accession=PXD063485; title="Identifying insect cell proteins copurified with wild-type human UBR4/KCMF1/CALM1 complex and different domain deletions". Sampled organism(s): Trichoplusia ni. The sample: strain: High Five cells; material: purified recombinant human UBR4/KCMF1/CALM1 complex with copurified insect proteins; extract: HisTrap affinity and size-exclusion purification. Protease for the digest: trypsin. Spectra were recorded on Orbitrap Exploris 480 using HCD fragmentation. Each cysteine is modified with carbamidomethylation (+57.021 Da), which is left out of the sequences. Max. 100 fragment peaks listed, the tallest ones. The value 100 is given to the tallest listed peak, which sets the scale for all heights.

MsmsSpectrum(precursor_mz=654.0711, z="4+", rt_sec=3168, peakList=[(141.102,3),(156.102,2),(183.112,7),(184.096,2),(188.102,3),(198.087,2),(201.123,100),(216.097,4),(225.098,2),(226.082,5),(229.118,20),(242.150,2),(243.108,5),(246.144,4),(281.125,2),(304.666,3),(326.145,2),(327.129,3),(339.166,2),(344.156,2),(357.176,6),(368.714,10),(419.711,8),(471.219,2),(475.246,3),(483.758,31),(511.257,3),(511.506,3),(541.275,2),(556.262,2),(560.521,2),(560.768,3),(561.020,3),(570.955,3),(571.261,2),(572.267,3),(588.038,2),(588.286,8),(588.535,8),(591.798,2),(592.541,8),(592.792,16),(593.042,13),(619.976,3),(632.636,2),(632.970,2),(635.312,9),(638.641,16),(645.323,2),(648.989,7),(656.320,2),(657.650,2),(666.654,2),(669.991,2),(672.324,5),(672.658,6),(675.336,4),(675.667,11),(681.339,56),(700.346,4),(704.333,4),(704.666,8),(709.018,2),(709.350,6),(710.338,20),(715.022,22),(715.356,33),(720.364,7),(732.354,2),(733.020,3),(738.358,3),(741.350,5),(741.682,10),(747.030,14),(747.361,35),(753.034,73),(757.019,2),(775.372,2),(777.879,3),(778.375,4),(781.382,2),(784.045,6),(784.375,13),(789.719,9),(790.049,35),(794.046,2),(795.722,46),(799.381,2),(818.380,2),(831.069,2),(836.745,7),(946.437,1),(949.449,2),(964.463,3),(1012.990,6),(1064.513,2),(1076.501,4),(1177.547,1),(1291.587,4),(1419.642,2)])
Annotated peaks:
NT-CO internal: 188.102
NT-H2O internal: 198.087
a_2: 201.123
NT internal: 216.097
b_2: 229.118
LQ internal: 242.150
QN internal: 243.108
y_5^3: 246.144
QNT-H2O internal: 326.145
b_3-H2O: 339.166
QNT internal: 344.156
b_3: 357.176
y_5^2: 368.714
b_4: 471.219
y_7-NH3^2: 475.246
y_7^2: 483.758
y_8^2: 541.275
y_14^3: 570.955
b_5: 572.267
y_9^2: 591.798
y_15^3: 619.976
y_10^2: 635.312
y_16^3: 648.989
y_17^3: 681.339
y_18^3: 715.022
y_18^3+i: 715.356
y_12^2: 720.364
y_19^3: 753.034
y_13^2: 777.879
y_13^2+i: 778.375
y_20^3: 795.722
y_16-NH3^2: 964.463
y_17-NH3^2: 1012.990
y_8-NH3: 1064.513
First choice: DLQNTPSFRDGISTDTENRYRK
Estimated probability: 99%
PTMs: none; Explained intensity: 56%; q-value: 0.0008; Source protein: Cyclin-K (LOC113500279, A0A7E5W9C4); Neutral mass: 2612.255 Da; Stretches of unproven order: D1-L2, G11-I12, T16-E17, N18-K22